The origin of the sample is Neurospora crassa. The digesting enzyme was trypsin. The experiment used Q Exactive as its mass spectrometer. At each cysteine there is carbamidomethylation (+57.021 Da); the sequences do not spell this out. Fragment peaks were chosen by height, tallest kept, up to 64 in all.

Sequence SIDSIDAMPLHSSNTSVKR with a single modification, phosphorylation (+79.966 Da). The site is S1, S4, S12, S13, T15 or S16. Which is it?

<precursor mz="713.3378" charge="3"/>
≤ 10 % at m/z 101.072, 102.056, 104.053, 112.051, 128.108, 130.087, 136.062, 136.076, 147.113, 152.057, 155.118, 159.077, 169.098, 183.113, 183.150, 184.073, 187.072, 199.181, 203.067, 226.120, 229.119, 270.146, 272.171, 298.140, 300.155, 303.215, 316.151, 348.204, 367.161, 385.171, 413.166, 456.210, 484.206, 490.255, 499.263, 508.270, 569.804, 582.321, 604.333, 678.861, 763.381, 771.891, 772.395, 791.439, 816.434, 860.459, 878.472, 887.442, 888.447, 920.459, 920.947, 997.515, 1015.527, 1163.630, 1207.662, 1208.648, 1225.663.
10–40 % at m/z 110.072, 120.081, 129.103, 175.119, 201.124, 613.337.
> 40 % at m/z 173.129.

S4 is the modified position, so the peptide reads SIDS[Phospho]IDAMPLHSSNTSVKR. The evidence from b2 at 201.124 and b3 at 316.151 fits S4 and not S1. The site that agrees with y11++ at 613.337, y8 at 878.472 and y11 at 1225.663 is S4 and not S12. Take y11++ at 613.337, y8 at 878.472 and y11 at 1225.663: this evidence fits S4 and not S13.

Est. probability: 99%
What each peak is:
104.053	immonium M
110.072	immonium H
159.077	internal DA-CO
173.129	a2
175.119	y1
183.113	b2-H2O
187.072	internal DA
201.124	b2
229.119	internal ID
298.140	b3-H2O
300.155	internal IDA
303.215	y2
316.151	b3
348.204	internal PLH
385.171	b4-H3PO4
499.263	y9-H2O++
508.270	y9++
604.333	y11-H2O++
613.337	y11++
678.861	y12++
763.381	y14-NH3++
771.891	y14++
772.395	y14++ iso1
791.439	y7
860.459	y8-H2O
878.472	y8
920.459	y17-H3PO4++
997.515	y9-H2O
1015.527	y9
1207.662	y11-H2O
1208.648	y11-NH3
1225.663	y11